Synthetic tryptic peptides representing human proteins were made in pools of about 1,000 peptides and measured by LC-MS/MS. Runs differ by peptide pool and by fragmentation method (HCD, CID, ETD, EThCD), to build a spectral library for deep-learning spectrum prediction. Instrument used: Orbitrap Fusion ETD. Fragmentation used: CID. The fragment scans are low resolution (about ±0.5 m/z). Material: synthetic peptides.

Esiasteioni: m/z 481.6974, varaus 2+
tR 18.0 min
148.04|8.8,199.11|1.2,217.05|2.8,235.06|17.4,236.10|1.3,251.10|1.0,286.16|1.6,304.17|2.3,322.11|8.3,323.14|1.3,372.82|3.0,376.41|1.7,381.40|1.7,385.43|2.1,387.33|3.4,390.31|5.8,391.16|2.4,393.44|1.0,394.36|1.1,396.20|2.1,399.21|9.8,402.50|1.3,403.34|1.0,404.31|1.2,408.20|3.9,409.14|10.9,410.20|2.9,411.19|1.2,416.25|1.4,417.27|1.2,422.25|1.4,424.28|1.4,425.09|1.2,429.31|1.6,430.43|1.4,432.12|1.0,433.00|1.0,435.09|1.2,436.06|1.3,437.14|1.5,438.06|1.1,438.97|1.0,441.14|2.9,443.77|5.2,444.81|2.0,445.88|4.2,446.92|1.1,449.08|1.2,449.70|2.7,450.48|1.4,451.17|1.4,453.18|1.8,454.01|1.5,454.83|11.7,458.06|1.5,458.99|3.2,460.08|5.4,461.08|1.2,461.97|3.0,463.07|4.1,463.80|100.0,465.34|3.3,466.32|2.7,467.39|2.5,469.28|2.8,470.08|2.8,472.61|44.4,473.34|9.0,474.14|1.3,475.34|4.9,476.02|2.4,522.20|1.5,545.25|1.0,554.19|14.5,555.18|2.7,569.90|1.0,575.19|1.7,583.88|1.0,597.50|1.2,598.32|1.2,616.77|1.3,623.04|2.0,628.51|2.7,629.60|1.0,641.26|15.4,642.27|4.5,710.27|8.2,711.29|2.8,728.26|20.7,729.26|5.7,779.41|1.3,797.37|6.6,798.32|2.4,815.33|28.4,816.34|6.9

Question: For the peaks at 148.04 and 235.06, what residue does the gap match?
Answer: Delta = 87.02; match: serine (S) (residue mass 87.03).

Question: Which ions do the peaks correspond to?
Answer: 148.04 y1 +E, 235.06 y2 +S, 322.11 y3 +S, 409.14 y4 +S, 441.14 b4, 554.19 b5 +L, 641.26 b6 +S, 728.26 b7 +S, 815.33 b8 +S, 217.05 y2-H2O, 304.17 y3-H2O, 710.27 b7-H2O, 797.37 b8-H2O, 472.61 parent-H2O++, 410.20 y4 iso1, 555.18 b5 iso1, 642.27 b6 iso1, 711.29 b7-H2O iso1, 729.26 b7 iso1, 798.32 b8-H2O iso1, 816.34 b8 iso1

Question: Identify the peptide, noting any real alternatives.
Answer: GHMDLSSSE
Confidence: 0.99

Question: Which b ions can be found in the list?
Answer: b4, b5, b6, b7 and b8.

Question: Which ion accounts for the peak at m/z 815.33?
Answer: The ion b8 accounts for m/z 815.33: the first 8 residues (GHMDLSSS), charge 1+.

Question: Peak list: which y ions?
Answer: y1, y2, y3 and y4.